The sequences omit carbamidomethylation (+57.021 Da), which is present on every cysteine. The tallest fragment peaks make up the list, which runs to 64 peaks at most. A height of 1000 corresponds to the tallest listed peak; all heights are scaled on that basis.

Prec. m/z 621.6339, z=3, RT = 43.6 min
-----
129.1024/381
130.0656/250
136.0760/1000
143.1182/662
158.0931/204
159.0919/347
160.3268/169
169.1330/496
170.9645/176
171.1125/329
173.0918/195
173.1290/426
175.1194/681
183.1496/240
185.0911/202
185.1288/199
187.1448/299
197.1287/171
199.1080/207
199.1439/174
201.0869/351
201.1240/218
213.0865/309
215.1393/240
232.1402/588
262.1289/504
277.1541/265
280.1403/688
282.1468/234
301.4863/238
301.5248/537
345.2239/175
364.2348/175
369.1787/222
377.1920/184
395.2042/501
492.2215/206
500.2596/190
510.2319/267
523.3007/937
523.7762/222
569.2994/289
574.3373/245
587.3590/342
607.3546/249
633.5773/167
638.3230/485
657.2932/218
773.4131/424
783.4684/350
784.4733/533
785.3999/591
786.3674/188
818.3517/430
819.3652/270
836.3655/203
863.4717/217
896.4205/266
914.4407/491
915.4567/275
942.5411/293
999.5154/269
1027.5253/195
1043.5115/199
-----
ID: AAHPDWGTLEFDYGRK - 99%
Formula: C85H119N23O25; Bonds covered: 9 of 15; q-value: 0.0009; Protein match: 1,4-alpha-glucan branching enzyme GlgB (glgB, A0ABY6IL78); Species: Streptomyces peucetius; Observed mass: 1861.880 Da; Stretches of unproven order: A2-H3, W6-T8, Y13-K16
Peak annotations: y4 = 523.30, y5 = 638.32, y6 = 785.40, y7 = 914.44, y8 = 1027.53, y15^2 = 896.42, b3 = 280.14, b4 = 377.19, b5 = 492.22, b8 = 836.37, y1-H2O = 129.10, b3-H2O = 262.13, b8-H2O = 818.35, imm(Y) = 136.08, imm(W) = 159.09

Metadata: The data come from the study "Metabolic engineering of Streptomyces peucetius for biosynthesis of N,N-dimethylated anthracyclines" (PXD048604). The biological material was derived from Streptomyces peucetius subsp. caesius. Protease used: trypsin. These are HCD spectra acquired on Q Exactive HF.